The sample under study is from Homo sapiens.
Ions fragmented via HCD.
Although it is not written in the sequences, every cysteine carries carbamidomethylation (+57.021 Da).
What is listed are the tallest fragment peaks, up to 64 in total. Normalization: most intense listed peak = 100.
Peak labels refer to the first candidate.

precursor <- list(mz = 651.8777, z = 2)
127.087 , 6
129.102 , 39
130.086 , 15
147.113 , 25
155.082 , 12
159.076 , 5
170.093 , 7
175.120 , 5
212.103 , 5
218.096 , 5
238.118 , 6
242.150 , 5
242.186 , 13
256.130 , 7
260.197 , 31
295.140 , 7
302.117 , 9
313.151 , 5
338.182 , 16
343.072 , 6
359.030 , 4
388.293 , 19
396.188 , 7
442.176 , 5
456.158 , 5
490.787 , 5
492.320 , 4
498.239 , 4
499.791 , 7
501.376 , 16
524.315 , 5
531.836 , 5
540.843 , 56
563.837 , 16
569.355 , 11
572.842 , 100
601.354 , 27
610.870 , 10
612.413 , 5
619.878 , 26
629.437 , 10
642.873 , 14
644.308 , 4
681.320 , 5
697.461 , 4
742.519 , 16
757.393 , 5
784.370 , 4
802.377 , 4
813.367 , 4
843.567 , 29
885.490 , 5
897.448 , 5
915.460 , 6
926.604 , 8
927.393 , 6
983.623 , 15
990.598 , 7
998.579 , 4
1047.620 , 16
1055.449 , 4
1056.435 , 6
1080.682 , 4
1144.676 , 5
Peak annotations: 147.113 = y1 +K | 260.197 = y2 +L | 388.293 = y3 +K | 501.376 = y4 +L | 629.437 = y5 +Q | 742.519 = y6 +L | 843.567 = y7 +T | 990.598 = y8 +M(ox) | 1047.620 = y9 +G | 524.315 = y9(2+) | 1144.676 = y10 +P | 572.842 = y10(2+) | 601.354 = y11(2+) +G | 159.076 = b2 +TG | 256.130 = b3 +P | 313.151 = b4 +G | 802.377 = b8 | 915.460 = b9 +L | 129.102 = y1-H2O | 130.086 = y1-NH3 | 242.186 = y2-H2O | 612.413 = y5-NH3 | 926.604 = y8-CH4SO | 983.623 = y9-CH4SO | 492.320 = y9-CH4SO(2+) | 1080.682 = y10-CH4SO | 540.843 = y10-CH4SO(2+) | 563.837 = y10-H2O(2+) | 569.355 = y11-CH4SO(2+) | 238.118 = b3-H2O | 295.140 = b4-H2O | 396.188 = b5-CH4SO | 442.176 = b5-H2O | 784.370 = b8-H2O | 897.448 = b9-H2O | 619.878 = parent-CH4SO(2+) | 642.873 = parent-H2O(2+) | 127.087 = int. GP-CO | 155.082 = int. GP | 212.103 = int. GPG | 242.150 = int. LQ | 302.117 = int. PGM(ox) | 644.308 = int. PGM(ox)TLQ
Hits:
1. TGPGM(ox)TLQLKLK [almost certain, 99%]
Modified residues: oxidation on M5 | Calculated mass: 1301.7377 Da | Share of listed intensity explained: 84% | Bonds covered: 11 of 11 | Source protein: Surfactant-associated protein 2 (SFTA2, Q6UW10) | Protein positions: 20-31 | Organism: Homo sapiens | Observed mass: 1301.741 Da | Residues the ladder does not order: none